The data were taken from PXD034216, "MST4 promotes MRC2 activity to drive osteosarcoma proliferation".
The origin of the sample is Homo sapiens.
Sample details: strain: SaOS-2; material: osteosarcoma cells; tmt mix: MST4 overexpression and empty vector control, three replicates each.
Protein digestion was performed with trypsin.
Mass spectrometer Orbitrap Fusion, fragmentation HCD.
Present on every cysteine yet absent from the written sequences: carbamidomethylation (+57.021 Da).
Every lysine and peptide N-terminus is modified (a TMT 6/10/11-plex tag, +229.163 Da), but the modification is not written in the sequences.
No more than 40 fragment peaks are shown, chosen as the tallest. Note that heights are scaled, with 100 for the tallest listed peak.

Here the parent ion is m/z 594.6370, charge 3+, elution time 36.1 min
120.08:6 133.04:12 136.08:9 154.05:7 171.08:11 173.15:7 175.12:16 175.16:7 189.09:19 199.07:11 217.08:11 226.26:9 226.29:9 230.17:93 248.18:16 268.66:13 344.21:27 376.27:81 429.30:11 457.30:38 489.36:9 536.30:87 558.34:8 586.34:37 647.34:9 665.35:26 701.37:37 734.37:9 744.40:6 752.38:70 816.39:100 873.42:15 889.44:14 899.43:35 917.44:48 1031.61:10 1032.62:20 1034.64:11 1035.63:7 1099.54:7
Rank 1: NLEDDTLSECK 99%
Mods: only the fixed ones
Chemical formula: C68[13C]8H126N16[15N]2O28S
Monoisotopic mass: 1780.8919 Da
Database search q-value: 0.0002
From protein: Zinc finger protein 638 (ZNF638, Q14966)
Position in protein: 643-653
Organism: Homo sapiens
Precursor neutral mass: 1780.889 Da
Annotated peaks: [(376.27, "y1"), (536.30, "y2"), (268.66, "y2++"), (665.35, "y3"), (752.38, "y4"), (344.21, "b1"), (457.30, "b2"), (586.34, "b3"), (701.37, "b4"), (816.39, "b5"), (917.44, "b6"), (647.34, "y3-H2O"), (734.37, "y4-H2O"), (899.43, "b6-H2O"), (1099.54, "b8-H2O"), (429.30, "a2"), (558.34, "a3"), (189.09, "internal DT-CO"), (199.07, "internal DT-H2O"), (217.08, "internal DT"), (133.04, "imm C(cam)"), (230.17, "intact tag")]